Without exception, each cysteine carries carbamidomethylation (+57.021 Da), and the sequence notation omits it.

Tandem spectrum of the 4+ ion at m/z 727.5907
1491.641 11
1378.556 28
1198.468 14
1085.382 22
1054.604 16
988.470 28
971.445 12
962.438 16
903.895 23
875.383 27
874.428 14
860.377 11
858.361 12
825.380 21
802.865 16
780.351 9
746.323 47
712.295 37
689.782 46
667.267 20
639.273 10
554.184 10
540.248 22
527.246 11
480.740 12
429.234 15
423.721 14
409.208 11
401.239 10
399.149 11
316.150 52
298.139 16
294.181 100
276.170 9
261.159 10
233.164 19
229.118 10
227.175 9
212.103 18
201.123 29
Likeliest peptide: NPGEDKYAILSDILGDEDHLGDMDFK [99%]
Chemical formula: C126H191N31O46S; Calculated mass: 2906.3280 Da; Precursor error: +2.0 ppm; Bonds covered: 14 of 25; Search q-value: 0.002; Observed mass: 2906.334 Da; Residues whose order the peaks leave open: N1-P2, G3-A8, G15-D18, G21-D22, F25-K26
Peak annotations: 201.123 -> int(LS), 212.103 -> b2, 227.175 -> int(IL), 229.118 -> int(DI), 276.170 -> y2-H2O, 294.181 -> y2, 298.139 -> int(LSD-H2O), 316.150 -> int(LSD), 399.149 -> int(PGED), 409.208 -> y3, 429.234 -> int(ILSD), 527.246 -> int(PGEDK), 540.248 -> y4, 689.782 -> y12²⁺, 712.295 -> y6, 746.323 -> y13²⁺, 802.865 -> y14²⁺, 825.380 -> y7, 858.361 -> b8-NH3, 860.377 -> y15²⁺, 875.383 -> b8, 903.895 -> y16²⁺, 962.438 -> y8, 971.445 -> b9-NH3, 988.470 -> b9, 1378.556 -> y12, 1491.641 -> y13

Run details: Digestion of the proteins employed trypsin. Instrument used: Q Exactive. Fragmentation used: HCD.